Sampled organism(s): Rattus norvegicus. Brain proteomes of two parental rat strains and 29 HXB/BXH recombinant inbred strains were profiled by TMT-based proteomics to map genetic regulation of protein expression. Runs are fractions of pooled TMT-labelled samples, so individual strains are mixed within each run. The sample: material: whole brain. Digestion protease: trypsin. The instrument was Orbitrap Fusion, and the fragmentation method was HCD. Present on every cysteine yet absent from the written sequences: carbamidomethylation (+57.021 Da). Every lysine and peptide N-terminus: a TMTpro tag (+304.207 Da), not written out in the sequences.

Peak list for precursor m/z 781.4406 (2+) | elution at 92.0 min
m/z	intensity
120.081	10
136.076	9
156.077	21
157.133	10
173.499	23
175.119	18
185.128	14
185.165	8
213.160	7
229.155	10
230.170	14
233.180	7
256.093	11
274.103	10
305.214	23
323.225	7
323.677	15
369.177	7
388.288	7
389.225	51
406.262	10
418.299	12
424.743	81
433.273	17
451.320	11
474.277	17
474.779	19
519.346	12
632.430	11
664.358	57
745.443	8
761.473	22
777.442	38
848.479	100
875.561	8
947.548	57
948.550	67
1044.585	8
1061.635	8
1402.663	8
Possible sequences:
1) QSSGLAVIASDLP: almost certain
Modifications: only the fixed ones
Elemental formula: C62[13C]7H117N15[15N]2O23
Calculated monoisotopic mass: 1560.8684 Da
Mass error: -1.1 ppm
Share of listed intensity explained: 46%
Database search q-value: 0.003
Protein: Glutamate receptor 4 (Gria4, P19493)
Location: 890-902
Neutral mass: 1560.867 Da
Order taken from the database: S2-G4, I8-D11, L12-P13
Assigned peaks: y(2) 229.155, internal ASD-H2O 256.093, internal ASD 274.103, whole tag 305.214, b(1) 433.273, b(4) 664.358, b(5) 777.442, b(6) 848.479, b(7) 947.548, b(7) M+1 948.550